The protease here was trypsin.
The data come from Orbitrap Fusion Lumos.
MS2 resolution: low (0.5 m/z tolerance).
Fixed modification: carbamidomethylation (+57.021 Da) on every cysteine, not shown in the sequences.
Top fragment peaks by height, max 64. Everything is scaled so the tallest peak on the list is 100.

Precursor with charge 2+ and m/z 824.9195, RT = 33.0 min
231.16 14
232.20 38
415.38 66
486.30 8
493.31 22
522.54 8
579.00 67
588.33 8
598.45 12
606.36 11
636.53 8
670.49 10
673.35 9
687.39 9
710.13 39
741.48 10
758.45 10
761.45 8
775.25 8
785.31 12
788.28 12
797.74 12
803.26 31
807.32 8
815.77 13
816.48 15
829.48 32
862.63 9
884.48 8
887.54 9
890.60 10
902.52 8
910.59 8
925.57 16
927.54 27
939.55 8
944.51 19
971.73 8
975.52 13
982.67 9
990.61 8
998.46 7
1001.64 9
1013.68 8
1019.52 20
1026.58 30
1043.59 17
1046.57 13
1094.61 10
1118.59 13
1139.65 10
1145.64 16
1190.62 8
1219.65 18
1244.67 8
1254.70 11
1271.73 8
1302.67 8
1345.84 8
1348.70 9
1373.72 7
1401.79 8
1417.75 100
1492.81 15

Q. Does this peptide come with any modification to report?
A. No modification to report.

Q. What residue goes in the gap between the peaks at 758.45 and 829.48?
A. The gap amounts to 71.03; the matching residue is alanine (A) at residue mass 71.04.

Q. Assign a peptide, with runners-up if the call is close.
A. TEFDIVDAAAIRDGR
Assignment confidence: 0.99

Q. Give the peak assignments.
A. 231.16 b2; 232.20 y2; 415.38 y8++; 486.30 y4-NH3; 493.31 b4; 522.54 y10++; 579.00 y11++; 588.33 b5-H2O; 598.45 y5-H2O; 606.36 b5; 636.53 y12++; 670.49 y6-NH3; 687.39 y6 or b6-H2O; 710.13 y13++; 741.48 y7-NH3; 758.45 y7; 815.77 precursor-H2O++; 829.48 y8; 927.54 y9-NH3; 944.51 y9 or b9-H2O; 1026.58 y10-NH3; 1043.59 y10; 1118.59 a11; 1139.65 y11-NH3; 1254.70 y12-NH3; 1271.73 y12; 1302.67 b12; 1401.79 y13-NH3; 1417.75 b13

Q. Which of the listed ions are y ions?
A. y2, y7, y8, y10, y11, y12 and y13.

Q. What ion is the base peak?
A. The m/z 1417.75 peak is b13, meaning the first 13 residues (TEFDIVDAAAIRD), charge 1+.

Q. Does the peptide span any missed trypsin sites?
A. 1 skipped, after R12.